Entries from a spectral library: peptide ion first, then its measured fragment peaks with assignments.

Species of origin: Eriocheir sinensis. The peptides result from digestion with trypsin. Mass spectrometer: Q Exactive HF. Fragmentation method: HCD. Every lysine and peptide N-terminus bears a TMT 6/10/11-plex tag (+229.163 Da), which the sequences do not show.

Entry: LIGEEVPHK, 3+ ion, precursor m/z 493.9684
102.055 28 immonium E
110.072 47 immonium H
117.102 15
120.081 7
133.043 3
136.076 4
143.118 4
156.076 2
166.061 10
175.119 10
187.072 5 internal GE
207.124 7 internal PH-CO
230.170 35 cleaved tag
232.111 6
235.119 20 internal PH
243.080 6
246.127 8
248.165 2
248.180 6
253.129 3
256.670 3
257.171 80 y2²⁺
260.106 16
262.163 6
274.121 5
282.181 4
286.150 3
296.692 5
305.195 4
305.697 79 y3²⁺
315.259 5 a1
335.680 4
343.254 15 b1
355.231 4 y4²⁺
366.198 7
373.190 4
375.272 4
376.275 73 y1
379.243 3
387.206 3
400.201 3
402.245 9
434.712 3
456.338 17 b2
462.257 3
465.292 4
480.216 6
501.314 14
513.331 41 y2
523.316 4
533.293 6
561.315 4
609.385 3
610.387 66 y3
614.399 29
641.400 3
642.402 48 b4
727.482 25
743.449 23 a5
770.441 5
771.444 100 b5
842.517 8 a6
870.513 27 b6
887.513 7
Certainty: firm, 99%